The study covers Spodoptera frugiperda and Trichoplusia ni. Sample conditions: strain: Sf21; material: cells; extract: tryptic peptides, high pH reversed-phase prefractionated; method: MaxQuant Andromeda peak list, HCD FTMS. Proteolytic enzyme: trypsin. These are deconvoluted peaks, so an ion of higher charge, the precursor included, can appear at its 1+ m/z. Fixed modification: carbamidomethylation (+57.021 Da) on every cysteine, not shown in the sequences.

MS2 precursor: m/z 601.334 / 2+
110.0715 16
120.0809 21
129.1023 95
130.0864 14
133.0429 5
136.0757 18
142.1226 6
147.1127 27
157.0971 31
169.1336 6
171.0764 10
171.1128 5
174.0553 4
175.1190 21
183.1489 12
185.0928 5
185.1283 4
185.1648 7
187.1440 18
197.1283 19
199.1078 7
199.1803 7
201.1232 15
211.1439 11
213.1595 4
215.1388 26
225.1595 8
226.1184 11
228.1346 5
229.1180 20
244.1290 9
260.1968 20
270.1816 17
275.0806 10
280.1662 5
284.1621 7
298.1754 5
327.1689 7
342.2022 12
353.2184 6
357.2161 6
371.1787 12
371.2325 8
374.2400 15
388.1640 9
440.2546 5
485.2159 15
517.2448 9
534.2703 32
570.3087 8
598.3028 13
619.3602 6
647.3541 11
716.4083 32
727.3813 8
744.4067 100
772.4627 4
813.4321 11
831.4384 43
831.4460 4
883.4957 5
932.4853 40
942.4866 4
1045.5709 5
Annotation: 147.1127 is y1 +K; 260.1968 is y2 +L; 374.2400 is y3 +N; 534.2703 is y4 +C; 647.3541 is y5 +L; 744.4067 is y6 +P; 831.4384 is y7 +S; 932.4853 is y8 +T; 1045.5709 is y9 +I; 157.0971 is b2 +GV; 270.1816 is b3 +I; 371.2325 is b4 +T; 130.0864 is y1-NH3; 357.2161 is y3-NH3; 517.2448 is y4-NH3; 727.3813 is y6-NH3; 813.4321 is y7-H2O; 353.2184 is b4-H2O; 440.2546 is b5-H2O; 129.1023 is a2; 183.1489 is int PL-CO; 185.0928 is int SP; 185.1648 is int VI-CO; 187.1440 is int IT-CO; 197.1283 is int IT-H2O; 211.1439 is int PL; 213.1595 is int VI; 215.1388 is int IT; 228.1346 is int NL; 275.0806 is int CN; 280.1662 is int SPL-H2O; 298.1754 is int SPL; 388.1640 is int LCN; 485.2159 is int PLCN; 598.3028 is int PLCNL; 133.0429 is C(cam) immonium
Suggested sequence: GVITSPLCNLK
Confidence: 0.99
Modifications: only the fixed ones; Molecular formula: C52H92N14O16S; Theoretical neutral mass: 1200.6536 Da; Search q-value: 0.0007; Observed mass: 1200.653 Da; Order not shown by the fragments: G1-V2